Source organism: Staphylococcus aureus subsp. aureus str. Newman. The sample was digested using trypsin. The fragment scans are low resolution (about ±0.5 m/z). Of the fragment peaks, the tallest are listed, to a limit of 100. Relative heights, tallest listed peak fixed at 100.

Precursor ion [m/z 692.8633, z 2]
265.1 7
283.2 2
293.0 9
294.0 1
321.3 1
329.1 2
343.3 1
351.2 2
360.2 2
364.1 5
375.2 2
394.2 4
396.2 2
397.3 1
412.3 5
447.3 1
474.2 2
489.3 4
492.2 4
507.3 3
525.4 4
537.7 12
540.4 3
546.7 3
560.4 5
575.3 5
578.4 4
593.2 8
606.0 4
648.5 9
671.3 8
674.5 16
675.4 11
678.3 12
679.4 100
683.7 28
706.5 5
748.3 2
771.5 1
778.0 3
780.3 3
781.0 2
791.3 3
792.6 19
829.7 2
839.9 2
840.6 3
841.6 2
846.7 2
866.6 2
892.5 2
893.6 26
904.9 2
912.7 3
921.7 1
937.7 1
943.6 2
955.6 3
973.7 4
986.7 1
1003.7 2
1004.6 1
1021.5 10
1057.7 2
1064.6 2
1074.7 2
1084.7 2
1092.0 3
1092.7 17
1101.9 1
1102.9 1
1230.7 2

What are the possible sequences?
1. YEAQTIPAVEQK[+8.0142]: 99%

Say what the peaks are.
{"y3": 412.3, "y6": 679.4, "y7": 792.6, "y8": 893.6, "y9": 1021.5, "y10": 1092.7, "b2": 293.0, "b3": 364.1, "b4": 492.2, "b5": 593.2, "b6": 706.5, "b9": 973.7, "b11": 1230.7, "y3-H2O": 394.2, "b4-H2O": 474.2, "b5-H2O": 575.3, "b9-H2O": 955.6, "b10-H2O": 1084.7, "a6": 678.3, "p-H2O++": 683.7}

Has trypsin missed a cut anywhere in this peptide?
There are none.

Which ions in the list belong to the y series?
y3, y6, y7, y8, y9 and y10.

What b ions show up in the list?
b2, b3, b4, b5, b6, b9 and b11.

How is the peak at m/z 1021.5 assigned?
m/z 1021.5 is identified as y9, representing the last 9 residues (QTIPAVEQK), charge 1+.